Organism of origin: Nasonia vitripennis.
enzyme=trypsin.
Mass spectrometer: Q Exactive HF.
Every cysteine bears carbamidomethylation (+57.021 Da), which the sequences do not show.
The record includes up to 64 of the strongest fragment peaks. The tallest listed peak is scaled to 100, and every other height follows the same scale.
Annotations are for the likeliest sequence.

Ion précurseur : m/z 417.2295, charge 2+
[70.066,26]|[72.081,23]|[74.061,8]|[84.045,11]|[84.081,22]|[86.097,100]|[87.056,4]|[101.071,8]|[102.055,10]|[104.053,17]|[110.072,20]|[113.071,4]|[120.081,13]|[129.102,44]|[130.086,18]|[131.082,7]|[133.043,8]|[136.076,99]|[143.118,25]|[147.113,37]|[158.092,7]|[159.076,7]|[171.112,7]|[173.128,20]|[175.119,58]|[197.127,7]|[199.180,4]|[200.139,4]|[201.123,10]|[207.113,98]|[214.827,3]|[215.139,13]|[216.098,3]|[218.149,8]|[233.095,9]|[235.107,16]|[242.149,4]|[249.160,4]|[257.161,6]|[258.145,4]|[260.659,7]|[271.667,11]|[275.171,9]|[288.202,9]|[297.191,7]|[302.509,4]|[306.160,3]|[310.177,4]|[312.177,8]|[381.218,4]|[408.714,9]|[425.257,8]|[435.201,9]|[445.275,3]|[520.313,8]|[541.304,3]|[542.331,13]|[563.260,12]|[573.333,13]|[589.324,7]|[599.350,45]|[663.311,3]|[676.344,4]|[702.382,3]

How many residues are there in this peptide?
The peptide is 8 residues long.

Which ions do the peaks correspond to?
86.097: imm L/I
136.076: imm Y
207.113: a2
599.350: y6
129.102: y1-H2O
147.113: y1
70.066: imm P
143.118: int. GL-CO
84.081: imm K-NH3
130.086: y1-NH3
235.107: b2
542.331: y5
271.667: y5²⁺
84.045: imm Q-NH3
408.714: prec-NH3²⁺
275.171: y2
101.071: imm Q
171.112: int. GL
257.161: y2-H2O
258.145: y2-NH3
242.149: int. LQ
445.275: y4

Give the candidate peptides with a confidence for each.
1. AYGPGLQK (firm, 98%)

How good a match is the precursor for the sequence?
The error is +0.2 ppm, given a calculated m/z of 417.2294.